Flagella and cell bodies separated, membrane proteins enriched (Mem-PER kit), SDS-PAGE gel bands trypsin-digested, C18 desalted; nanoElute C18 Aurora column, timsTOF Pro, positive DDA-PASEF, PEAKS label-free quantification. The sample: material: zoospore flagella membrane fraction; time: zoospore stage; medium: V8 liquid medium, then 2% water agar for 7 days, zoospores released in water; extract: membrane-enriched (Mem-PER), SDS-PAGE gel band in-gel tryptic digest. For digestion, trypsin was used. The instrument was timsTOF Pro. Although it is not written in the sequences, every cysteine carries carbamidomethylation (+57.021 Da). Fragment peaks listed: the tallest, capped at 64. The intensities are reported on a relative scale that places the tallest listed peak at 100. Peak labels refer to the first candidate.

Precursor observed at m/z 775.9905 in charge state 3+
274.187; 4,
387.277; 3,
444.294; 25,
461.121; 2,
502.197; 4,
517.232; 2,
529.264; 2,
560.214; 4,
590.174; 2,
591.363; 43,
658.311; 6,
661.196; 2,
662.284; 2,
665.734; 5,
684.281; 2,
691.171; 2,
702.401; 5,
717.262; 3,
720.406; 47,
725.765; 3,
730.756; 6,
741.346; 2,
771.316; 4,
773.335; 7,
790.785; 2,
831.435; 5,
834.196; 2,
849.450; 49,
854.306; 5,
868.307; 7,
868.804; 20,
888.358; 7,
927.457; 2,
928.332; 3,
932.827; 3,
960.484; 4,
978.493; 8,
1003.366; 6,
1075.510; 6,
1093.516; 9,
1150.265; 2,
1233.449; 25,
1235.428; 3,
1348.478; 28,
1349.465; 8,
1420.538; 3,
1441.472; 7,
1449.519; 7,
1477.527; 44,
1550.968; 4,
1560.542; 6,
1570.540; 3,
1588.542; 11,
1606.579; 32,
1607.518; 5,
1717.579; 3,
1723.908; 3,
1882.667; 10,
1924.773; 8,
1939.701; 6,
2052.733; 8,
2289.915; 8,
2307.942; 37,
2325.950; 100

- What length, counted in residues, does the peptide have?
  20 residues.

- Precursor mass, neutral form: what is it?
  That works out to 2324.950 Da: (m/z − 1.00728) × 3.

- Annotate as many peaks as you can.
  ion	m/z
parent	2325.950
y7	849.450
y6	720.406
b13	1477.527
y5	591.363
b14	1606.579
b12	1348.478
b11	1233.449
y4	444.294
b14-H2O	1588.542
b16	1882.667
y9	1093.516
y8	978.493
b18	2052.733
b8	888.358
b15++	868.307
b7	773.335
a13	1449.519
b9	1003.366
b6	658.311
b17	1939.701
y9-H2O	1075.510
b13-NH3++	730.756
b12-H2O++	665.734
y7-H2O	831.435
y6-H2O	702.401
y2	274.187
y8-H2O	960.484
b9++	502.197
b16-H2O++	932.827
y3	387.277
b15-H2O	1717.579
y11++	662.284
b5	529.264

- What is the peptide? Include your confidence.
  VKGDEEDDDDDDEEEFGLVR, probability 0.99

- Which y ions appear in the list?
  y2, y3, y4, y5, y6, y7, y8, y9 and y11.

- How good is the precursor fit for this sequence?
  The theoretical value, m/z 775.9874, yields a relative error of +4.0 ppm.

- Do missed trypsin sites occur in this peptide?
  The number of missed sites is 1: after K2.